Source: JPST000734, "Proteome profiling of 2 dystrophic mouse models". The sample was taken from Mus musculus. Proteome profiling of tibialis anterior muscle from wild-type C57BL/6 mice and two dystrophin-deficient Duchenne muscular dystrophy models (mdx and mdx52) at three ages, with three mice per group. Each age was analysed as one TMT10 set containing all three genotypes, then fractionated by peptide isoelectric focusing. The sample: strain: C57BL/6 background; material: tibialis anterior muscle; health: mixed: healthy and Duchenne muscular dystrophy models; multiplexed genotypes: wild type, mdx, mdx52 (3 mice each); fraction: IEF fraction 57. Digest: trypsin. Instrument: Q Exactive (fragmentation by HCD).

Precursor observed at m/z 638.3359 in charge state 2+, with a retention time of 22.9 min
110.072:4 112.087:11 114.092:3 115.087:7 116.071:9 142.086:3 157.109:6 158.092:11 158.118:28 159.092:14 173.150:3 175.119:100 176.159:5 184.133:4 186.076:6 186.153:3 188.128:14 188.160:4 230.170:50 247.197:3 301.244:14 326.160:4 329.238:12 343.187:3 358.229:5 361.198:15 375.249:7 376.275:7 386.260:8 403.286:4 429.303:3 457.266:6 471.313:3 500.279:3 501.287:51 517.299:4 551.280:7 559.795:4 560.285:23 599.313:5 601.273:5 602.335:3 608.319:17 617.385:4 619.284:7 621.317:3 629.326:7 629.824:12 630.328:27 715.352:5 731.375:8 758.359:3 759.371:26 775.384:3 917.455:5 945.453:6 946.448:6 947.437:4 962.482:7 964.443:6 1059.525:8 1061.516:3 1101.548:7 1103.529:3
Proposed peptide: [+229.1629]-VGDEEWRR
Confidence: confident
Mods: a TMT 6/10/11-plex tag on the N-terminus
Calculated mass: 1274.6570 Da
Precursor mass error: +0.2 ppm
Explained intensity: 62%
Cleavages seen: 7 of 7
Species: Mus musculus
Order taken from the database: none
Peak labels: 112.087 is R-NH3 immonium; 157.109 is y1-H2O+; 158.092 is y1-NH3+; 159.092 is W immonium; 175.119 is y1+; 230.170 is whole tag; 301.244 is a1+; 329.238 is b1+; 343.187 is internal-WR; 386.260 is b2+; 501.287 is b3+; 517.299 is y3+; 551.280 is b7++; 601.273 is internal-EEWR; 602.335 is a4+; 629.326 is precursor-H2O++; 629.824 is precursor-NH3++; 630.328 is b4+; 731.375 is a5+; 758.359 is y5-NH3+; 759.371 is b5+; 775.384 is y5+; 917.455 is a6+; 945.453 is b6+; 946.448 is b6+ 13C; 947.437 is y7+; 1101.548 is b7+